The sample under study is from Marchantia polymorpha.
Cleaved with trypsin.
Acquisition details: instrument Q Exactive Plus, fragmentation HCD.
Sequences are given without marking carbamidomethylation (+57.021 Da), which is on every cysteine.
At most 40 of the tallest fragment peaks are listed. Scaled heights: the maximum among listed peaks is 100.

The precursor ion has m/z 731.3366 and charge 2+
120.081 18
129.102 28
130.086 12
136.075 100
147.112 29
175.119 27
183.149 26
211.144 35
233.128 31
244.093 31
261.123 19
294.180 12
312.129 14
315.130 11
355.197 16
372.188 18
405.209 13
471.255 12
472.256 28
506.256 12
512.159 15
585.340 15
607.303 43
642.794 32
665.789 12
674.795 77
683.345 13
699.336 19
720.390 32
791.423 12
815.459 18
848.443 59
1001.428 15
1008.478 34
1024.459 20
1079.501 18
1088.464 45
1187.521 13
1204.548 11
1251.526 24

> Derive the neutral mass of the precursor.
Neutral mass: 1460.659 Da; formula: (m/z − 1.00728) × 2.

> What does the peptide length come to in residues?
13 residues long.

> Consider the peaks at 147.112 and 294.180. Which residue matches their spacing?
That is a gap of 147.068, so it matches phenylalanine (F) (residue mass 147.068).

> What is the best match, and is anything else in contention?
LPYSGNM[Oxidation]NSSTFK (confidence 0.99)

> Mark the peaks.
120.08 (imm F), 129.10 (y1-H2O), 130.09 (y1-NH3), 136.08 (imm Y), 147.11 (y1), 183.15 (a2), 211.14 (b2), 233.13 (internal-PY-CO), 261.12 (internal-PY), 294.18 (y2), 642.79 (y12-CH4SO^2), 665.79 (y12-H2O^2), 674.80 (y12^2), 699.34 (precursor-CH4SO^2), 1001.43 (y9), 1024.46 (y10-CH4SO), 1088.46 (y10), 1187.52 (y11-CH4SO), 1251.53 (y11)